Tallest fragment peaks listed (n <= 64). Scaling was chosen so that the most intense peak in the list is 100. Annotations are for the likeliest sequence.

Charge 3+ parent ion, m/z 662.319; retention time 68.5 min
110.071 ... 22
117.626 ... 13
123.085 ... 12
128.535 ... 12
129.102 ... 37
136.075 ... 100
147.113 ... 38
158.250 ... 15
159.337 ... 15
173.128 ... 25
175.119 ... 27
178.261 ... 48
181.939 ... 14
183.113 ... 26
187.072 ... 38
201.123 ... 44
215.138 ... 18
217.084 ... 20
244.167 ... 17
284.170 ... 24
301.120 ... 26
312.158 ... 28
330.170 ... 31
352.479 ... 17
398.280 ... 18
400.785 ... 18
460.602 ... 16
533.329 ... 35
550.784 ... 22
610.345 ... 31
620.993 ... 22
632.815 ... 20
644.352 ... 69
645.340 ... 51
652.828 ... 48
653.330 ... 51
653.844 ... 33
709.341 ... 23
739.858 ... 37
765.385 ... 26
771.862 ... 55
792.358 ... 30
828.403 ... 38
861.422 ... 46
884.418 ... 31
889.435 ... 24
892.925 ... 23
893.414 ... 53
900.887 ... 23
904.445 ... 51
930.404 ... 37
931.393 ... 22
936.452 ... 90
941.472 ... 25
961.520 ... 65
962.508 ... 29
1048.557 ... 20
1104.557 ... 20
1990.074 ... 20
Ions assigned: 110.071 -> immonium H | 136.075 -> immonium Y | 173.128 -> a2 | 175.119 -> y1 | 183.113 -> b2-H2O | 201.123 -> b2 | 312.158 -> b3-H2O | 330.170 -> b3 | 610.345 -> y5 | 632.815 -> y10++ | 739.858 -> y12-CH4SO++ | 771.862 -> y12++ | 828.403 -> y13++ | 884.418 -> y14-NH3++ | 892.925 -> y14++ | 904.445 -> y15-CH4SO++ | 936.452 -> y15++
Call: ISELYDTM(ox)KYDALHNR
Reliability: 90%
Modified residues: oxidation on M8; Matched intensity: 36%; Bond coverage: 7 of 15; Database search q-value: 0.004; Neutral mass: 1983.935 Da

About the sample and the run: Experimental condition: organism: Saccharomyces cerevisiae. Protease used: trypsin. The peptide ions were fragmented by HCD.